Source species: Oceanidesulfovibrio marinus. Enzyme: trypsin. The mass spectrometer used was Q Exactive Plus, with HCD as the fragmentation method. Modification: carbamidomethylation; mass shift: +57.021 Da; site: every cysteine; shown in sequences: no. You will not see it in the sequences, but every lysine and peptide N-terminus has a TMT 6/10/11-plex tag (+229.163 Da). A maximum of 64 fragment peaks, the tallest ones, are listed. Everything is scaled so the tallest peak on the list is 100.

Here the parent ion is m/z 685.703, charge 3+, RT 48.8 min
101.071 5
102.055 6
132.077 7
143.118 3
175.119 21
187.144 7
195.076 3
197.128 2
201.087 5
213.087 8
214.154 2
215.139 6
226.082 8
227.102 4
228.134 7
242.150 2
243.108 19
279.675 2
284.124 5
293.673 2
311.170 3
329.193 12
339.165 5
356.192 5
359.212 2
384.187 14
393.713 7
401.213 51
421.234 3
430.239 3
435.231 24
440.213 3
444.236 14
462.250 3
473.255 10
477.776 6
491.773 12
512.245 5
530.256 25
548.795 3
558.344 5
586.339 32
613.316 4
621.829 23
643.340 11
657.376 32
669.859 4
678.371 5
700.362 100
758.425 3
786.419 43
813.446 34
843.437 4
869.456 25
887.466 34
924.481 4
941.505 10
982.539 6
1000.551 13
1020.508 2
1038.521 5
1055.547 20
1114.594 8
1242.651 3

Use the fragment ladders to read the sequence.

Neutral mass 2054.087 Da (precursor m/z 685.703, 3+).

In the y series, reading runs from the C-terminus and begins at water plus a proton (19.018):
y1 175.119: +156.101 = R
y3 401.213: +226.094 = tentatively E + P, order unknown
y4 530.256: +129.043 = E
y5 643.340: +113.084 = L/I
y6 700.362: +57.022 = G
y7 813.446: +113.084 = L/I
y8 941.505: +128.059 = Q
y9 1055.547: +114.042 = N
The whole peptide (MH+) lies 999.55 above the last y ion, matching a stretch that the mass alone does not identify

b ladder from the N-terminus, baseline proton = 1.007:
b1 359.212: +358.205 = E with the terminal +229.16
b2 473.255: +114.043 = N
b3 586.339: +113.084 = L/I
b4 657.376: +71.037 = A
b5 786.419: +129.043 = E
b6 887.466: +101.047 = T
b7 1000.551: +113.085 = L/I
b8 1114.594: +114.043 = N
b9 1242.651: +128.057 = Q

Together the steps give ENLAETLNQLGLE<226.094>R, with each open stretch written as its mass. I and L are not distinguished.

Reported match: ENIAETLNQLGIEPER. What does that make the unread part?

226.094 Da is PE, whose residues add up to 226.095.
Calculated mass 2054.085 Da; observed 2054.087 Da.

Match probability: 99%
Assigned peaks: {"y6": 700.362, "y3": 401.213, "b5": 786.419, "b6": 887.466, "y7": 813.446, "b4": 657.376, "b3": 586.339, "y4": 530.256, "b6-H2O": 869.456, "y1": 175.119, "y9": 1055.547, "internal-NQ": 243.108, "y3-NH3": 384.187, "b7": 1000.551, "y5": 643.340, "b2": 473.255, "y8": 941.505, "b8": 1114.594, "internal-NI": 228.134, "internal-TL-CO": 187.144, "imm. E": 102.055, "internal-TL": 215.139, "b7-H2O": 982.539, "a3": 558.344, "imm. Q": 101.071, "internal-LNQ": 356.192, "y4-H2O": 512.245, "y9-NH3": 1038.521, "internal-AE": 201.087, "y8-NH3": 924.481, "internal-EP": 227.102, "b9": 1242.651, "a5": 758.425, "y8-H2O++": 462.250, "b1": 359.212, "internal-QL-CO": 214.154, "internal-TL-H2O": 197.128, "internal-QL": 242.150}